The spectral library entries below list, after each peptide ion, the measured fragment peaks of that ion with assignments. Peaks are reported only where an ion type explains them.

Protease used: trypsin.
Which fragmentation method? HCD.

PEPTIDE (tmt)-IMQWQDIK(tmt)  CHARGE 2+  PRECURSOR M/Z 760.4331
230.169 100 whole tag
343.252 33 b1
489.357 30 y2
376.274 27 y1
602.349 26 b3
315.258 25 a1
1031.511 25 b6
474.292 24 b2
604.384 11 y3
574.354 10 a3
918.518 10 y5
732.440 10 y4
788.427 8 b4
1177.618 7 y7
260.105 6 internal MQ
916.482 4 b5
446.299 4 a2
430.169 4 internal WQD
715.414 3 y4-NH3
159.091 3 imm. W
1144.595 3 b7
Match confidence: secure, 99%

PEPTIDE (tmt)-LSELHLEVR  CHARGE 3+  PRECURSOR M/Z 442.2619
110.070 100 imm. H
559.325 50 b3
516.310 37 y4
230.169 26 whole tag
672.409 22 b4
531.330 22 a3
343.252 21 b1
274.186 20 y2
403.227 14 y3
251.149 14 internal LH
430.284 14 b2
653.369 13 y5
175.118 13 y1
644.414 10 a4
327.188 9 y5²⁺
315.257 9 a1
223.154 8 internal LH-CO
158.091 6 y1-NH3
257.160 4 y2-NH3
541.313 4 b3-H2O
405.238 4 b5²⁺
Match confidence: secure, 99%

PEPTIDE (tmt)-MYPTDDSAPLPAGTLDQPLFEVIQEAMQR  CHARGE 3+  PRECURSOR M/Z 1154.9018
1460.744 100 y12
1110.488 98 b8
524.270 64 b2
1320.624 56 b10
952.420 44 b6
1250.610 41 y10
1039.451 41 b7
837.393 38 b5
183.148 34 internal PL-CO
875.433 34 y7
1103.542 32 y9
1082.493 30 a8
974.500 29 y8
762.350 28 y6
505.251 27 y4
361.208 26 b1
211.143 24 internal PL
1292.629 24 a10
1703.827 21 y14
175.118 21 y1
555.273 21 internal PAGTLD
169.096 19 internal AP
1092.478 18 b8-H2O
1207.540 18 b9
1571.773 18 y13-NH3
1588.804 18 y13
327.164 17 internal PAGT
226.117 16 internal QP
230.169 16 whole tag
722.368 15 b4
1363.693 14 y11
487.252 14 internal PLFE
1021.440 14 b7-H2O
141.101 13 internal AP-CO
634.291 13 y5
434.215 11 y3
496.276 11 a2
Match confidence: secure, 99%

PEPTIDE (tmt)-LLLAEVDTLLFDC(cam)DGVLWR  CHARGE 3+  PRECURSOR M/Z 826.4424
769.496 100 b5
640.455 49 b4
630.367 46 y5
569.418 41 b3
230.169 41 whole tag
983.589 33 b7
1168.520 32 y9 13C
175.118 28 y1
1167.515 26 y9
1066.627 26 b8-H2O
456.335 25 b2
905.422 22 y7
1021.451 22 y8 13C
1020.450 21 y8
120.080 20 imm. F
868.563 19 b6
343.252 17 b1
133.042 17 imm. C(cam)
474.279 17 y3
Match confidence: secure, 99%

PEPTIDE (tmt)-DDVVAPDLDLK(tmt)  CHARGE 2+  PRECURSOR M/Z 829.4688
460.221 100 b2
559.288 62 b3
658.356 62 b4
489.356 54 y2
729.392 45 b5
929.543 45 y6
230.169 44 whole tag
376.273 30 y1
1000.579 24 y7
717.465 23 y4
941.469 17 b7
1169.580 15 b9
345.195 14 b1
630.361 14 a4
531.294 12 a3
604.382 11 y3
441.195 10 internal PDLD
1099.647 10 y8
1198.714 7 y9
701.398 7 a5
832.490 5 y5
213.085 5 internal PD
657.374 3 y10²⁺
185.091 3 internal PD-CO
1313.741 3 y10
Match confidence: secure, 99%